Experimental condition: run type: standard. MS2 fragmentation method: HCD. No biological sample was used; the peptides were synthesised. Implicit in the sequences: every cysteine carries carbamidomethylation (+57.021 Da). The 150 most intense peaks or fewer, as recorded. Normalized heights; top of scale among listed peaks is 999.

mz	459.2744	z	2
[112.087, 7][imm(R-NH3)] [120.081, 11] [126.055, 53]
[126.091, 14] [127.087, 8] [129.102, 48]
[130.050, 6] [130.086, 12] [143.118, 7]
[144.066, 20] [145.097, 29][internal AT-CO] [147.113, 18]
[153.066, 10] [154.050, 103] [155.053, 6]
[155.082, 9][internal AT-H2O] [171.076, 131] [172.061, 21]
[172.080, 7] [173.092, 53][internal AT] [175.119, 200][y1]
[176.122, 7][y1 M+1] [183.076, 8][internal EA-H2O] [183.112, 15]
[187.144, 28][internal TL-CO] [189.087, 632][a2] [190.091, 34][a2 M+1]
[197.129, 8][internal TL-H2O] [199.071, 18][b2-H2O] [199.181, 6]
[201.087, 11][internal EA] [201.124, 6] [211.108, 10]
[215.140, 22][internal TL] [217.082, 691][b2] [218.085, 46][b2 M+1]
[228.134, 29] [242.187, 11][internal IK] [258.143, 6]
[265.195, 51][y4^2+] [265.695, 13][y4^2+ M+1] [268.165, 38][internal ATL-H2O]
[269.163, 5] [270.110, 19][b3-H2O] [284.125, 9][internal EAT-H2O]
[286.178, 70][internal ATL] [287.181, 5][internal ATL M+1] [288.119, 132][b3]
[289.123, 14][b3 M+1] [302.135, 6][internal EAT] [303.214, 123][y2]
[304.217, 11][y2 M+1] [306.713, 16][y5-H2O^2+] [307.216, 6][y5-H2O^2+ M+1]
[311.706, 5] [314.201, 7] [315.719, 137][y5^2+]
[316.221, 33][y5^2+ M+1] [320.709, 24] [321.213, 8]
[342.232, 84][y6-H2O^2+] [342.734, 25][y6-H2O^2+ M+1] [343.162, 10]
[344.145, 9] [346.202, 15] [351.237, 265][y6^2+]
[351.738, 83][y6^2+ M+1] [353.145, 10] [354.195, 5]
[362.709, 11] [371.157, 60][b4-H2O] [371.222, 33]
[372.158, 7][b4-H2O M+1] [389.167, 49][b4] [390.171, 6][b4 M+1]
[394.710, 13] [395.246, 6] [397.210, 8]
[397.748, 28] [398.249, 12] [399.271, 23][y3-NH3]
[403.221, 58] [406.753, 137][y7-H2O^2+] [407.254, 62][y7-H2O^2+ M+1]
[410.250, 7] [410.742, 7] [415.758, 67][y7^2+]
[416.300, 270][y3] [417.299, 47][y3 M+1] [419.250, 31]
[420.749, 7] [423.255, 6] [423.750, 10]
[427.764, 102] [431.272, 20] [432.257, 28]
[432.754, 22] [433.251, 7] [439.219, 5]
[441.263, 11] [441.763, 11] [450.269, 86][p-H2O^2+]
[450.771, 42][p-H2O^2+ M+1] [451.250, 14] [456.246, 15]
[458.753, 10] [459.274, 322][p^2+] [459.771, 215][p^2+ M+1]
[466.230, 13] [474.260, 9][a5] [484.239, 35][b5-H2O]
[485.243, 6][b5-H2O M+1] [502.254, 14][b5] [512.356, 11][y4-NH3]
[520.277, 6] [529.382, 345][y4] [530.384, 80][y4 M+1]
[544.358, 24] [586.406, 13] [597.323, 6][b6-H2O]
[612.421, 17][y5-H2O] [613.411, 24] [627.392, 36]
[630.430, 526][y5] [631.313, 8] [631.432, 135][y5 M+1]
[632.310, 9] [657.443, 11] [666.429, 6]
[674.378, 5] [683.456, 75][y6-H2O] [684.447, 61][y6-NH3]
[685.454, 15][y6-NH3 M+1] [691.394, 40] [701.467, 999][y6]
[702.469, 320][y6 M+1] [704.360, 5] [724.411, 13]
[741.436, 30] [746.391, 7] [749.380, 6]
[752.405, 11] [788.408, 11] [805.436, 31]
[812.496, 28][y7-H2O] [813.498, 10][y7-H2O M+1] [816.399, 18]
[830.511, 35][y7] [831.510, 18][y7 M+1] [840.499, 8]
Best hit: SEATLIKR (prob. 99%)
PTMs: none
Molecular formula: C39H72N12O13
Calculated monoisotopic mass: 916.5342 Da
Mass error: +0.1 ppm
Neutral mass: 916.534 Da
Order not shown by the fragments: none